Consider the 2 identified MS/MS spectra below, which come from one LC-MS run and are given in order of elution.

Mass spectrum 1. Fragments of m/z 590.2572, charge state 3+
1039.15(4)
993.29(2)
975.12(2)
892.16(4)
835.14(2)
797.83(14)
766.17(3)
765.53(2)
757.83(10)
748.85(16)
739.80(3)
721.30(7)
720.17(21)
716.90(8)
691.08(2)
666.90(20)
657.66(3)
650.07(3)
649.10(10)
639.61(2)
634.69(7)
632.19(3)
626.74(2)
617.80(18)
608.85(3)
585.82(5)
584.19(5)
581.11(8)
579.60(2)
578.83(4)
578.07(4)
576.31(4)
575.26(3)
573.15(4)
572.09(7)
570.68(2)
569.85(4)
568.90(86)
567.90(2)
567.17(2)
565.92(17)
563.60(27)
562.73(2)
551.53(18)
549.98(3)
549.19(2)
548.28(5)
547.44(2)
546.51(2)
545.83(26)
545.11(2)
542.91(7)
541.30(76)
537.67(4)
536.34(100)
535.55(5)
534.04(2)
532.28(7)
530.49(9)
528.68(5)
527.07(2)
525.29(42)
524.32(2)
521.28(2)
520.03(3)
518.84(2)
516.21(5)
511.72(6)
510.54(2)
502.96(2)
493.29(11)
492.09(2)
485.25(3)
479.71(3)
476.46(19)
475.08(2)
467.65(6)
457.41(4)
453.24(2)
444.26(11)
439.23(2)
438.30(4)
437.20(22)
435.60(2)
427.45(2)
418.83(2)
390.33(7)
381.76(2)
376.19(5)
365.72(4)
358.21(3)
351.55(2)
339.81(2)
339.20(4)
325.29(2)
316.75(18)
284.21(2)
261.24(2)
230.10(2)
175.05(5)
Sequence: (tmt)-RYT(ph)M(ox)GDAPDFDR (99%)
Calculated mass: 1767.7490 Da
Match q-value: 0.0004
Measured neutral mass: 1767.750 Da
Ions assigned: [(525.29, "b6++"), (437.20, "y3"), (720.17, "y6"), (666.90, "b9++"), (476.46, "b6-H3PO4++"), (617.80, "b9-H3PO4++"), (316.75, "b3-H3PO4++"), (551.53, "b7-H2O++"), (748.85, "b11-H3PO4++"), (797.83, "b11++"), (649.10, "y5"), (390.33, "b4-H3PO4++"), (721.30, "y6 isotope"), (175.05, "y1"), (438.30, "y3 isotope"), (1039.15, "y9"), (892.16, "y8"), (650.07, "y5 isotope"), (358.21, "a1")]

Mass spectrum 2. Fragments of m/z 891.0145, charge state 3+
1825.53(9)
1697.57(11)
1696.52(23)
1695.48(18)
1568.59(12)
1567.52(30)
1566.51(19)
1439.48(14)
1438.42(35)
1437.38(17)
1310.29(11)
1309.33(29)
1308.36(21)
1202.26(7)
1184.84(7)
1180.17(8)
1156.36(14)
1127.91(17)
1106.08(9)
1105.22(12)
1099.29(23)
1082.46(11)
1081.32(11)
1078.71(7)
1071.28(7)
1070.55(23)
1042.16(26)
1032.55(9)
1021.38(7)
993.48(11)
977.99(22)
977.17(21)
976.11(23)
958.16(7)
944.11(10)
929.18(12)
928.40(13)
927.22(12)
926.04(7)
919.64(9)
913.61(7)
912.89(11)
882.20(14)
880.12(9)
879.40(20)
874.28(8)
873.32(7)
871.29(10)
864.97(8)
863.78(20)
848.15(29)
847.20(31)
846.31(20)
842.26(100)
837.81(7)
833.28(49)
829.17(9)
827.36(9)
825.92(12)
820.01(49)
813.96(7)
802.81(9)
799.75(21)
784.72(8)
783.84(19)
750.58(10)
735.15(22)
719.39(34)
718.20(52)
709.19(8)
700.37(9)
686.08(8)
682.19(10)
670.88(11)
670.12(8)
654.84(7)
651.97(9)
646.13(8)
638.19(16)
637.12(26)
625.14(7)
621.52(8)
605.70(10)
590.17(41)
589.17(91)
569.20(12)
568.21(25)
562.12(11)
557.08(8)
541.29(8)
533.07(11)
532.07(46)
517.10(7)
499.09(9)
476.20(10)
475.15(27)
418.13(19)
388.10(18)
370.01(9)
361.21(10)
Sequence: (tmt)-AGPLGGS(ph)S(ph)YEEEEEEEGGGGGER (95%)
Calculated mass: 2670.0211 Da
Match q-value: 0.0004
Protein: Nectin-1 (Nectin1, Q9JKF6)
Species: Mus musculus
Measured neutral mass: 2670.022 Da
Ions assigned: [(589.17, "y7"), (718.20, "y8"), (532.07, "y6"), (590.17, "y7 isotope"), (847.20, "y9"), (475.15, "y5"), (568.21, "b4"), (976.11, "y10"), (1070.55, "b17++"), (1099.29, "b18++"), (735.15, "b12-H3PO4++"), (1308.36, "b10"), (863.78, "b14-H3PO4++"), (783.84, "b12++"), (1566.51, "b12"), (418.13, "y4"), (1695.48, "b13"), (1437.38, "b11"), (928.40, "b15-H3PO4++"), (1105.22, "y11"), (569.20, "b4 isotope"), (912.89, "b14++"), (1081.32, "b9-H3PO4"), (533.07, "y6 isotope"), (682.19, "b6 or y13++"), (476.20, "y5 isotope"), (1106.08, "y11 isotope"), (829.17, "y9-H2O"), (670.12, "b11-H3PO4++"), (1021.38, "b17-H3PO4++"), (1078.71, "b19-H3PO4++"), (1184.84, "b21++"), (958.16, "y10-H2O"), (654.84, "b10++"), (625.14, "b5")]

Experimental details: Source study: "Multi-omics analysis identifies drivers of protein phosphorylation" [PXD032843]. The sample analysed here came from Mus musculus. The study asks which genetic factors drive protein phosphorylation across genetically diverse mice. Heart, kidney and liver from one male and one female mouse of each of 58 Collaborative Cross strains were profiled for proteins, phosphopeptides and transcripts. Phosphorylation QTL were mapped and mediation analysis identified kinases and other regulators. Each run is a TMT multiplex of many mice. Urea lysis, reduction/alkylation, Lys-C/trypsin digestion, TMT16plex (heart, kidney) or TMT11plex (liver) labelling with pooled reference channel, Fe-NTA phosphopeptide enrichment; nanoLC on Orbitrap Eclipse/Lumos, SPS-MS3, FAIMS. Recorded for this sample: strain: Collaborative Cross strains (mixed in multiplex); material: liver; treatment: fasted 6 hours; extract: Fe-NTA phosphopeptide enrichment; multiplexed samples: male and female mice of 58 Collaborative Cross strains plus pooled reference. Protease: trypsin. These are CID spectra. Fragment m/z values are accurate only to about 0.5.